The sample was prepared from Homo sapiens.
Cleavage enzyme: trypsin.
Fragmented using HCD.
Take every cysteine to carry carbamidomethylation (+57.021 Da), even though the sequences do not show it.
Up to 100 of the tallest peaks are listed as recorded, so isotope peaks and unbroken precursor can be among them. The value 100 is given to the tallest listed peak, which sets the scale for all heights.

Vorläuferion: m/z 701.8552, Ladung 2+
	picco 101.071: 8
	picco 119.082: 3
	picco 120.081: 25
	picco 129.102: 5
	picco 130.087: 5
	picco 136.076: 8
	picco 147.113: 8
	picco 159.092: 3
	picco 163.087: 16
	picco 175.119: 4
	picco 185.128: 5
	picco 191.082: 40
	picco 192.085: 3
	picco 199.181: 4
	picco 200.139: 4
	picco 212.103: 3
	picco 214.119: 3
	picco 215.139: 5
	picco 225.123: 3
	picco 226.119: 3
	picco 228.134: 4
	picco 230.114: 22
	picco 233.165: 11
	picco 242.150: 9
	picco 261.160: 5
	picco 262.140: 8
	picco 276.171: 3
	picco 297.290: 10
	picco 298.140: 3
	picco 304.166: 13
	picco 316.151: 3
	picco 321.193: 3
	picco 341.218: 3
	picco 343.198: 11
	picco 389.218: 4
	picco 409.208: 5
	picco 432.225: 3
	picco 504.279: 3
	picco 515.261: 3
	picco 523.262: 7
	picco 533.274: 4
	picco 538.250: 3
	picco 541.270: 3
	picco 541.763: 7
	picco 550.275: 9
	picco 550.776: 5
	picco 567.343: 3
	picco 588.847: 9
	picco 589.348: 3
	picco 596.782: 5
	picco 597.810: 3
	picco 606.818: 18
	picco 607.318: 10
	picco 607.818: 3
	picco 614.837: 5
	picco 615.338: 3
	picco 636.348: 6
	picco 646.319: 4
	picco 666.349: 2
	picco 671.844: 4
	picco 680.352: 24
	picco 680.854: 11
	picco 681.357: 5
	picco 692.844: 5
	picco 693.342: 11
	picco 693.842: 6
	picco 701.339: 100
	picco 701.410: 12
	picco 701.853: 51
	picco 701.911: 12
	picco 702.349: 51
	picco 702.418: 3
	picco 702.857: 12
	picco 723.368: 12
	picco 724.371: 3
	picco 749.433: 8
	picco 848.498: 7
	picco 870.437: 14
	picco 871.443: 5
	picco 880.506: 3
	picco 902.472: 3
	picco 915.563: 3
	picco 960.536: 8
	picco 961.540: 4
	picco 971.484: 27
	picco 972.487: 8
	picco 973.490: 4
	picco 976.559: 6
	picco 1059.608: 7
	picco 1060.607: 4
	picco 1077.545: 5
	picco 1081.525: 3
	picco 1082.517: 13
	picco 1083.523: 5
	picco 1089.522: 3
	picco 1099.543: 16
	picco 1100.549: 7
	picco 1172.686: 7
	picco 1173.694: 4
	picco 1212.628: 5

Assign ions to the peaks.
147.11: y1; 262.14: y2; 409.21: y3; 538.25: y4; 666.35: y5; 723.37: y6; 870.44: y7; 971.48: y8; 1099.54: y9; 550.28: y9^2; 1212.63: y10; 606.82: y10^2; 191.08: b1; 304.17: b2; 432.23: b3; 533.27: b4; 129.10: y1-H2O; 130.09: y1-NH3; 1081.53: y9-H2O; 1082.52: y9-NH3; 541.27: y9-H2O^2; 541.76: y9-NH3^2; 597.81: y10-H2O^2; 515.26: b4-H2O; 163.09: a1; 276.17: a2; 692.84: precursor-H2O^2; 693.34: precursor-NH3^2; 701.85: precursor^2; 212.10: internal QT-H2O; 230.11: internal QT; 242.15: internal IQ; 343.20: internal IQT; 101.07: Imm-Q; 120.08: Imm-F; 192.09: b1 M+1; 550.78: y9^2 M+1; 607.32: y10^2 M+1; 607.82: y10^2 M+2; 693.84: precursor-NH3^2 M+1; 702.35: precursor^2 M+1; 702.86: precursor^2 M+2; 724.37: y6 M+1; 871.44: y7 M+1; 972.49: y8 M+1; 973.49: y8 M+2; 1083.52: y9-NH3 M+1; 1100.55: y9 M+1

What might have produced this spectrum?
  (carb)-FIQTFGKEFDK [99%]

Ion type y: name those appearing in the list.
y1, y2, y3, y4, y5, y6, y7, y8, y9 and y10.

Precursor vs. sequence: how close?
Against the calculated m/z of 701.8537, the error is +2.1 ppm.

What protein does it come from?
DNA-dependent protein kinase catalytic subunit (PRKDC, P78527), residues 3632 to 3642.

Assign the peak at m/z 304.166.
The ion b2 gives the peak at m/z 304.166; it corresponds to the first 2 residues (FI), charge 1+.